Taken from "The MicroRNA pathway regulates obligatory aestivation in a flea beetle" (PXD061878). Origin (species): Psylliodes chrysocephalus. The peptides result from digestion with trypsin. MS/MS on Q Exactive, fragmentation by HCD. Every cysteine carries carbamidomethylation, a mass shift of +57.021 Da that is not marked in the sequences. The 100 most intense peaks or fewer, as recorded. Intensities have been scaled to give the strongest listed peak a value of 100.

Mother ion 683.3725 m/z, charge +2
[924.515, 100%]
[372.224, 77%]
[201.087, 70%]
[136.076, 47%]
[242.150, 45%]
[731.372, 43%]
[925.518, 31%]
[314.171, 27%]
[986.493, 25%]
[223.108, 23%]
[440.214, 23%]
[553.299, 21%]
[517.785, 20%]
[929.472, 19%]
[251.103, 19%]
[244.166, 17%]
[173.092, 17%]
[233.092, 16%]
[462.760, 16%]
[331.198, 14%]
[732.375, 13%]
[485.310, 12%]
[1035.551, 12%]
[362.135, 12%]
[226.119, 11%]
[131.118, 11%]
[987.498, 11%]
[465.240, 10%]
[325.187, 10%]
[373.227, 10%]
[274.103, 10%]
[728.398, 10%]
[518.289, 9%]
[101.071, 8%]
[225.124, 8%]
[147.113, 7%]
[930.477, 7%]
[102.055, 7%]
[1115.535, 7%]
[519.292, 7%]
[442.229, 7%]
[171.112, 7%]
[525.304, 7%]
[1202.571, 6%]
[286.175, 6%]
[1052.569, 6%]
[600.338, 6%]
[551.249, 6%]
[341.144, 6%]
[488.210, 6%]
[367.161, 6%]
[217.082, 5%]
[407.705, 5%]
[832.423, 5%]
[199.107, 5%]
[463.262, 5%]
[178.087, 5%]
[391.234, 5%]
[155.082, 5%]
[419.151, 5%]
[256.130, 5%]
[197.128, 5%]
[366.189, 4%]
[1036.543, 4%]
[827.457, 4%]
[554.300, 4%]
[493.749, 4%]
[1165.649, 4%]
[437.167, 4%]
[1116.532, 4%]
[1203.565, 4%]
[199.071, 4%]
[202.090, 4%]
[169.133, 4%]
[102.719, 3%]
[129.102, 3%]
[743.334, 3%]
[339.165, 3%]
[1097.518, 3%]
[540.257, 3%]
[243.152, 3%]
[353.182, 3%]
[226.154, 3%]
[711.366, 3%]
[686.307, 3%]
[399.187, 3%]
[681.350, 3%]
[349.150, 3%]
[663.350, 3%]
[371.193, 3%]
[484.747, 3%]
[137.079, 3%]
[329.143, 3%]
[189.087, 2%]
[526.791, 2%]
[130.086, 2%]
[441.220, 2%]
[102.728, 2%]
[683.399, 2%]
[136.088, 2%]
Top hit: AEIQPVQDIPQK
Chance of being right: 99%
Modifications: none
Formula: C60H100N16O20
Calculated mass: 1364.7300 Da
Precursor error: +0.3 ppm
Matched intensity: 56%
Cleavages seen: 9 of 11
Protein: ATP synthase subunit gamma (PSYICH_LOCUS10822, A0A9P0D5V1)
Location: 82-93
Species: Psylliodes chrysocephalus
Stretches of unproven order: A1-E2, P10-Q11
Matched peaks: 101.071 [Imm-Q], 102.055 [Imm-E], 129.102 [y1-18], 130.086 [y1-17], 147.113 [y1], 169.133 [internal PV-28], 173.092 [a2], 197.128 [internal PV], 201.087 [b2], 202.090 [b2 13C], 226.119 [internal QP], 242.150 [internal IQ], 243.152 [internal IQ 13C], 286.175 [a3], 314.171 [b3], 325.187 [internal QPV], 353.182 [internal EIQ-18], 371.193 [internal EIQ], 372.224 [y3], 373.227 [y3 13C], 440.214 [internal PVQD], 441.220 [internal PVQD 13C], 442.229 [b4], 462.760 [y8^2], 463.262 [y8^2 13C], 485.310 [y4], 517.785 [y9-18^2], 518.289 [y9-18^2 13C], 526.791 [y9^2], 553.299 [internal PVQDI], 554.300 [internal PVQDI 13C], 600.338 [y5], 711.366 [y6-17], 728.398 [y6], 827.457 [y7], 924.515 [y8], 925.518 [y8 13C], 1035.551 [y9-17], 1052.569 [y9], 1165.649 [y10]